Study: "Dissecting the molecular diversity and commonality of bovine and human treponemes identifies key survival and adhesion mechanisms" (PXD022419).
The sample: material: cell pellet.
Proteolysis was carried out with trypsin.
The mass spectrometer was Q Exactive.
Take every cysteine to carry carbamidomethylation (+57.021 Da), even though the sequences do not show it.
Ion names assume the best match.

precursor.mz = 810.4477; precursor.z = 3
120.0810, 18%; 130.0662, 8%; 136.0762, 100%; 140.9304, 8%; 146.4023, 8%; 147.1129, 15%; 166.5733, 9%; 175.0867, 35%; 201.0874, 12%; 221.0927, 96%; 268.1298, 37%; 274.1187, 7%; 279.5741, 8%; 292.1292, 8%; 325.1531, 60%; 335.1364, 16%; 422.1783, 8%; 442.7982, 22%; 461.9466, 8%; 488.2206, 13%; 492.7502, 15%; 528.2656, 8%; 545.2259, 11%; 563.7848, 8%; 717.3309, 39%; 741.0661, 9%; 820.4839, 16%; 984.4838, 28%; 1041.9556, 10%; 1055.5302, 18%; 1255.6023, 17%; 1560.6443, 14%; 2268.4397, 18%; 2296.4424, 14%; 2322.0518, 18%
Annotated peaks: y1 +K at 147.1129 | y7 at 820.4839 | b6++ at 274.1187 | b8 +GL at 717.3309 | b11 +PLG at 984.4838 | b11++ at 492.7502 | b12 +A at 1055.5302 | b12++ at 528.2656 | b13++ +A at 563.7848 | b14 +E at 1255.6023 | YGN internal at 335.1364 | imm(Y) at 136.0762
Potential peptides: {"AN(-17.03)SGHPGLPLGAAELAAVLYGNILK": 0.35, "other": 0.65}
Neutral mass: 2428.321 Da